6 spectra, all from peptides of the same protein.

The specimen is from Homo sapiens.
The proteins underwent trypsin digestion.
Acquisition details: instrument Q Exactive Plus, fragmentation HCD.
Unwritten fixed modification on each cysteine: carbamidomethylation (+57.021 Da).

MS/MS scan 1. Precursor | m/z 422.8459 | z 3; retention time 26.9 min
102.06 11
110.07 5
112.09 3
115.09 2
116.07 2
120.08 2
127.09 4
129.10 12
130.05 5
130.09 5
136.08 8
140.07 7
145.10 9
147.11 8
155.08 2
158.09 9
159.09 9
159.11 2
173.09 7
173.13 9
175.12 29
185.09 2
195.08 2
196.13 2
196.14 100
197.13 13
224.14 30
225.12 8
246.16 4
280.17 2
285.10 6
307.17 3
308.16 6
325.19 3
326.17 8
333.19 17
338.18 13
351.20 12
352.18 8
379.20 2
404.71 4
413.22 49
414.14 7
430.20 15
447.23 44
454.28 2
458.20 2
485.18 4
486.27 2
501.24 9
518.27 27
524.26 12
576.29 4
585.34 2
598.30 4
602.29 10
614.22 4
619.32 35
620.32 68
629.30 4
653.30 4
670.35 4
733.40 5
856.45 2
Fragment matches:
175.12  y_1 +R
338.18  y_2 +Y
524.26  y_3 +W
653.30  y_4 +E
285.10  b_2 +M[Oxidation]H
414.14  b_3 +E
485.18  b_4 +A
614.22  b_5 +E
158.09  y_1-NH3
102.06  Imm-E
110.07  Imm-H
112.09  Imm-R-NH3
136.08  Imm-Y
159.09  Imm-W
Peptide call: M[Oxidation]HEAEEWYR (highly likely); alternatively MH[Oxidation]EAEEWYR (less likely)

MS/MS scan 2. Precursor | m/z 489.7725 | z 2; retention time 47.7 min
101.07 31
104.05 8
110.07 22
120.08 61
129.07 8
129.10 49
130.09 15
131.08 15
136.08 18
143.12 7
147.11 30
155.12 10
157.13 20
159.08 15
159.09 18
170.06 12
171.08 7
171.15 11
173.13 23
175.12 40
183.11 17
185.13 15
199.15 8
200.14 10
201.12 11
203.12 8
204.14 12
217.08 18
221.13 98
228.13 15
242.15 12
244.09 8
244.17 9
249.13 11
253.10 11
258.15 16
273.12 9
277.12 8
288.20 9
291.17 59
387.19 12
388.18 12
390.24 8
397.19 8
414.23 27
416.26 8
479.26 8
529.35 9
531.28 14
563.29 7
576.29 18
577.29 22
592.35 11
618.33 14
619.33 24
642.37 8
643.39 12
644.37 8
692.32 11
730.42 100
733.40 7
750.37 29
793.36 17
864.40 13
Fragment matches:
175.12  y_1 +R
288.20  y_2 +I
416.26  y_3 +Q
529.35  y_4 +L
643.39  y_5 +N
730.42  y_6 +S
249.13  b_2 +TF
563.29  b_5 +SNL
221.13  a_2
101.07  Imm-Q
120.08  Imm-F
Peptide call: TFSNLQIR (almost certain)

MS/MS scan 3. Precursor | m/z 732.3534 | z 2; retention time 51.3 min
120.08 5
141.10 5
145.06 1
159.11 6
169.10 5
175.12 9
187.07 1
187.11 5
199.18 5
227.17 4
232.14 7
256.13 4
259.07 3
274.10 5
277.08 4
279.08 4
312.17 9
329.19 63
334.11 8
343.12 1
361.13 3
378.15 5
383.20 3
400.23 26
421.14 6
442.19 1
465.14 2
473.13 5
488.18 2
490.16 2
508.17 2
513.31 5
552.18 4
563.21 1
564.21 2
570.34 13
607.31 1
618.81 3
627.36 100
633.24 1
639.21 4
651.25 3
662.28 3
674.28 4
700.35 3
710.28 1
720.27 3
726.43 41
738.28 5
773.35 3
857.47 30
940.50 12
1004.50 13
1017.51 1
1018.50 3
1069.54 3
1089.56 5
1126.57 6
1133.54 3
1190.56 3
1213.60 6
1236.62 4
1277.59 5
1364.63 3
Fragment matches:
175.12  y_1 +R
232.14  y_2 +G
329.19  y_3 +P
400.23  y_4 +A
513.31  y_5 +L
570.34  y_6 +G
627.36  y_7 +G
726.43  y_8 +V
857.47  y_9 +M
1004.50  y_10 +M[Oxidation]
1133.54  y_11 +E
1190.56  y_12 +G
1277.59  y_13 +S
1364.63  y_14 +S
187.11  b_2 +VS
738.28  b_7
312.17  y_3-NH3
383.20  y_4-NH3
940.50  y_10-CH4SO
1069.54  y_11-CH4SO
1126.57  y_12-CH4SO
1213.60  y_13-CH4SO
169.10  b_2-H2O
256.13  b_3-H2O
442.19  b_5-H2O
674.28  b_7-CH4SO
720.27  b_7-H2O
773.35  b_8-CH4SO
159.11  a_2
710.28  a_7
145.06  int(SG)
187.07  int(GE)
259.07  int(EM[Oxidation]-H2O)
274.10  int(SGE)
277.08  int(EM[Oxidation])
279.08  int(M[Oxidation]M)
334.11  int(GEM[Oxidation])
361.13  int(SSGE)
378.15  int(M[Oxidation]MV)
421.14  int(SGEM[Oxidation])
465.14  int(GEM[Oxidation]M)
Peptide call: VSSGEM[Oxidation]MVGGLAPGR (almost certain)

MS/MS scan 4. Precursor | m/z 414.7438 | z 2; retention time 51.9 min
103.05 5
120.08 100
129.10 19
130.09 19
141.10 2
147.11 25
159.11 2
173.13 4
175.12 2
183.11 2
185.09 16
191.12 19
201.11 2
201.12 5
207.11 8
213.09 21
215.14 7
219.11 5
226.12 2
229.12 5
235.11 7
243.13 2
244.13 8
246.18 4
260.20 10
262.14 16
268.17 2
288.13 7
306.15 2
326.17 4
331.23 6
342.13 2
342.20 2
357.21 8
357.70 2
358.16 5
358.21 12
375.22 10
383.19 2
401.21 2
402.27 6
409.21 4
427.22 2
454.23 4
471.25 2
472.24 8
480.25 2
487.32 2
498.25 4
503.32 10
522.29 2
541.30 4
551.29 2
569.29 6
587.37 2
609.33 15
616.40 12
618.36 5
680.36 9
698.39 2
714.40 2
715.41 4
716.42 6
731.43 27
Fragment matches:
147.11  y_1 +K
260.20  y_2 +L
331.23  y_3 +A
402.27  y_4 +A
503.32  y_5 +T
616.40  y_6 +L
731.43  y_7 +D
213.09  b_2 +PD
326.17  b_3 +L
427.22  b_4 +T
498.25  b_5 +A
569.29  b_6 +A
129.10  y_1-H2O
130.09  y_1-NH3
714.40  y_7-NH3
357.21  y_7-H2O++
357.70  y_7-NH3++
409.21  b_4-H2O
480.25  b_5-H2O
551.29  b_6-H2O
185.09  a_2
541.30  a_6
226.12  int(TAA-H2O)
244.13  int(TAA)
401.21  int(DLTA)
Peptide call: PDLTAALK (almost certain)

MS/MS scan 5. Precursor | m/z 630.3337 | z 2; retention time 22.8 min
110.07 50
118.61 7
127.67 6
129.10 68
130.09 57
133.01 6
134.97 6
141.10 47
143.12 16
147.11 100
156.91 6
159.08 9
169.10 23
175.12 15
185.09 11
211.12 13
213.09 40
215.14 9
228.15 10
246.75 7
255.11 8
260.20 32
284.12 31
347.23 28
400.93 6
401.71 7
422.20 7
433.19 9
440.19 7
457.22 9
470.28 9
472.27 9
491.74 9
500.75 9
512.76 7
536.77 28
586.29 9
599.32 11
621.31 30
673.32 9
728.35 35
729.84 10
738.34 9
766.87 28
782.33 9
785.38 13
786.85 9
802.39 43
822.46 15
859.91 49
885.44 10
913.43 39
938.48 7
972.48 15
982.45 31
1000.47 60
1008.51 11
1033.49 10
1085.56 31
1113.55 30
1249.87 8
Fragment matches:
147.11  y_1 +K
260.20  y_2 +L
347.23  y_3 +S
228.15  b_2 +AR
470.28  b_4 +LE
599.32  b_5 +E
728.35  b_6 +E
785.38  b_7 +G
913.43  b_8 +Q
457.22  b_8++
1000.47  b_9 +S
500.75  b_9++
1113.55  b_10 +L
129.10  y_1-H2O
130.09  y_1-NH3
211.12  b_2-NH3
982.45  b_9-H2O
491.74  b_9-H2O++
885.44  a_8
1085.56  a_10
Peptide call: ARLEEEGQSLK (almost certain)

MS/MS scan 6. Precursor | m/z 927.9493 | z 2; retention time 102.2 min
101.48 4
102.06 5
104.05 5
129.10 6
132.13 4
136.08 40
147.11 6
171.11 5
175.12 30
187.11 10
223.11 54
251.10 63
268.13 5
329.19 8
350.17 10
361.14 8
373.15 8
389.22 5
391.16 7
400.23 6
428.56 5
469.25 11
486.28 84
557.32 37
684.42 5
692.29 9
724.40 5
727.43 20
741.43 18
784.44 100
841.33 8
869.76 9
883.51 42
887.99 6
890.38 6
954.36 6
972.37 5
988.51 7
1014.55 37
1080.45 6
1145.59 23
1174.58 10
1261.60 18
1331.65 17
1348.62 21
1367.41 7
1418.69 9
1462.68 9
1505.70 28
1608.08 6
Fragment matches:
175.12  y_1 +R
389.22  y_3 +GR[Deamidated]
486.28  y_4 +P
557.32  y_5 +A
727.43  y_7 +GL
784.44  y_8 +G
883.51  y_9 +V
1014.55  y_10 +M
1145.59  y_11 +M
1331.65  y_13 +GE
1418.69  y_14 +S
1505.70  y_15 +S
251.10  b_2 +SY
350.17  b_3 +V
841.33  b_8
972.37  b_9 +M
469.25  y_4-NH3
692.29  b_7-H2O
954.36  b_9-H2O
223.11  a_2
171.11  int(GL)
187.11  int(VS)
102.06  Imm-E
104.05  Imm-M
136.08  Imm-Y
Peptide call: SYVSSGEMMVGGLAPGR[Deamidated]R (highly likely)

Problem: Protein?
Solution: Glial fibrillary acidic protein (GFAP, P14136).

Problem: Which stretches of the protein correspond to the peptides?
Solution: SYVSSGEMMVGGLAPGRR (13-30), VSSGEMMVGGLAPGR (15-29), PDLTAALK (229-236), MHEAEEWYR (250-258), ARLEEEGQSLK (329-339), TFSNLQIR (383-390).

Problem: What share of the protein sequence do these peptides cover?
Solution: They account for 54 of the protein's 432 residues (12%).